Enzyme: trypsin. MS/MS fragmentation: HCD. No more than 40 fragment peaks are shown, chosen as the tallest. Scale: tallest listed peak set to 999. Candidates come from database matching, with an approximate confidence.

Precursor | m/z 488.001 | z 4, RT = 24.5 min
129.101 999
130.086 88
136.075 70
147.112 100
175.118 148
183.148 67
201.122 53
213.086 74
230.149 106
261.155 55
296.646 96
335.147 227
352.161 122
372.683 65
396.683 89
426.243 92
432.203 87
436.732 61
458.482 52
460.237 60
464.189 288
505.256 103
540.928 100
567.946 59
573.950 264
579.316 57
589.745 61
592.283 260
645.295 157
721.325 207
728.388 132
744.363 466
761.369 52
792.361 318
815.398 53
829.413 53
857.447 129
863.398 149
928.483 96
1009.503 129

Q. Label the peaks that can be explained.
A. 175.12 y1 +R; 335.15 y2 +C[+57.0215]; 464.19 y3 +E; 592.28 y4 +K; 296.65 y4 2+; 721.33 y5 +E; 792.36 y6 +A; 396.68 y6 2+; 863.40 y7 +A; 432.20 y7 2+; 540.93 y13 3+; 573.95 y14 3+ +V; 230.15 b2 +TK; 579.32 b10 2+; 352.16 y5-H2O 2+; 213.09 PD internal

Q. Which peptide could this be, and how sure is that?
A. TKVERFPDLAAEKEC[+57.0215]R
Est. probability: 0.99
Runners-up: -

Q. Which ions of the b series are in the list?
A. b2 and b10.

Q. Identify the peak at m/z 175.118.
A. The ion y1 gives the peak at m/z 175.118; it corresponds to the last residue (R), charge 1+.

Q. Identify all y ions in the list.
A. y1, y2, y3, y4, y5, y6, y7, y13 and y14.